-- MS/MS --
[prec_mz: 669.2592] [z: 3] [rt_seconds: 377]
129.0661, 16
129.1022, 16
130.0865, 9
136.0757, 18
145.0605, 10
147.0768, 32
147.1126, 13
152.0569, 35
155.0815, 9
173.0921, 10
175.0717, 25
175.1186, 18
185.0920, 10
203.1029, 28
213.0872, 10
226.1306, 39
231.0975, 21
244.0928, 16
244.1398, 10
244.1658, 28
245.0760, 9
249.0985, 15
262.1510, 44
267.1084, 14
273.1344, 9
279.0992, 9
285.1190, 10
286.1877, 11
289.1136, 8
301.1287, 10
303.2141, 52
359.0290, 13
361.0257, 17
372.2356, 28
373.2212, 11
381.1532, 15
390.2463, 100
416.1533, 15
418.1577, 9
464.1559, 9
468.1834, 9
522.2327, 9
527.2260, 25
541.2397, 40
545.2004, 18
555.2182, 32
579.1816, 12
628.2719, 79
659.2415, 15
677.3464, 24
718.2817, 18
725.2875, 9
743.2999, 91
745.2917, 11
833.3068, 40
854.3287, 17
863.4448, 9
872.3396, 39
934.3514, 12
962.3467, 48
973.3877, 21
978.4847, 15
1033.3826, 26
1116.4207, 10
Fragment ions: 147.1126 y1 +K, 303.2141 y2 +R, 390.2463 y3 +S, 541.2397 y4 +C[Trioxidation], 628.2719 y5 +S, 743.2999 y6 +D, 872.3396 y7 +E, 973.3877 y8 +T, 175.0717 b2 +SS, 289.1136 b3 +N, 418.1577 b4 +E, 555.2182 b5 +H, 718.2817 b6 +Y, 833.3068 b7 +D, 962.3467 b8 +E, 1033.3826 b9 +A, 129.1022 y1-H2O, 130.0865 y1-NH3, 286.1877 y2-NH3, 372.2356 y3-H2O, 373.2212 y3-NH3, 725.2875 y6-H2O, 854.3287 y7-H2O, 1116.4207 b10-H2O, 147.0768 a2, 934.3514 a8, 155.0815 int AT-H2O, 173.0921 int AT, 203.1029 int TE-CO, 213.0872 int TE-H2O, 226.1306 int SR-H2O, 231.0975 int TE, 244.0928 int NE, 244.1398 int SR, 245.0760 int DE, 249.0985 int EH-H2O, 267.1084 int EH, 273.1344 int HY-CO, 279.0992 int YD, 301.1287 int HY, 381.1532 int NEH, 416.1533 int HYD, 468.1834 int SNEH, 545.2004 int EHYD, 136.0757 imm Y
Rank 1: SSNEHYDEATEDSC[Trioxidation]SRK
Reliability: 90%
Runners-up: nothing close
Mods: trioxidation on C14 | Elemental formula: C76H116N24O38S | Theoretical neutral mass: 2004.7603 Da | Residues the ladder does not order: none

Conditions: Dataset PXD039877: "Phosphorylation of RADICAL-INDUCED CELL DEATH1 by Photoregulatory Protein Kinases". Taxon: Arabidopsis thaliana. Sample details: material: recombinant GST-RCD1 protein; treatment: in vitro kinase assay with GST-PPK4; extract: TiO2 phosphopeptide enrichment. Cleaved with trypsin. Note that the data were acquired on Q Exactive HF with HCD fragmentation.